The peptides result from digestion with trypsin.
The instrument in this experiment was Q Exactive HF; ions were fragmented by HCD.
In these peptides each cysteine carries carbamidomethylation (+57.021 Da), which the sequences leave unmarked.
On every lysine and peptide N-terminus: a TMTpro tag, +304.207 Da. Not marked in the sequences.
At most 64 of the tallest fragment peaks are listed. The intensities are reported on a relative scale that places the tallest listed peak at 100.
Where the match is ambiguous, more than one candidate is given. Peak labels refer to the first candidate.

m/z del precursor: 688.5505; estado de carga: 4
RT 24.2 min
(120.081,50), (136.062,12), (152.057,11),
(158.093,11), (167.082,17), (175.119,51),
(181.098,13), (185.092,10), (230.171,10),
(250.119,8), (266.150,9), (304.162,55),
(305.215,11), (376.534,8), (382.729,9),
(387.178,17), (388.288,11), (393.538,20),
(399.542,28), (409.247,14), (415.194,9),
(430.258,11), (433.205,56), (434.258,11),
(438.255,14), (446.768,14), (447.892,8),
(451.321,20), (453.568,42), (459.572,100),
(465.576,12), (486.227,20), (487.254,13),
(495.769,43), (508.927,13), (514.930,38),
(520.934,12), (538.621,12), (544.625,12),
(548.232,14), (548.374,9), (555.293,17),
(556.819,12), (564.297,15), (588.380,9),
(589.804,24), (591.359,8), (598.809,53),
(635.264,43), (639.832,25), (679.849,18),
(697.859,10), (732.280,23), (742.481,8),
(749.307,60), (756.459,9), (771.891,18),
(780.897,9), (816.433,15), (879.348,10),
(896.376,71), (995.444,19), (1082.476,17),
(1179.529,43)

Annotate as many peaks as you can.
y7 = 896.38, y6 = 749.31, y3 = 433.21, y2 = 304.16, b7-98^2+ = 598.81, y1 = 175.12, imm(F) = 120.08, y5 = 635.26, b5^2+ = 495.77, y10 = 1179.53, y6-17 = 732.28, y8 = 995.44, b6-18^2+ = 555.29, int PS-18 = 167.08, y9 = 1082.48, b6^2+ = 564.30, b4^2+ = 438.26, y4 = 548.23, b5-17^2+ = 487.25, tag ion = 305.22, y1-17 = 158.09, b1 = 434.26, int PS = 185.09, y7-17 = 879.35, y3-18 = 415.19, b6^3+ = 376.53

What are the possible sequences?
ERERDHS(+79.97)PT(+79.97)PSVFNSDEER
Est. probability: 0.95

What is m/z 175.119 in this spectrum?
The signal at m/z 175.119 is annotated y1: the last residue (R), charge 1+.

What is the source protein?
Pre-mRNA 3'-end-processing factor FIP1 (Fip1l1, Q9D824), residues 473 to 491.

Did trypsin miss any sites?
Yes: after R2 and R4 (2 in all).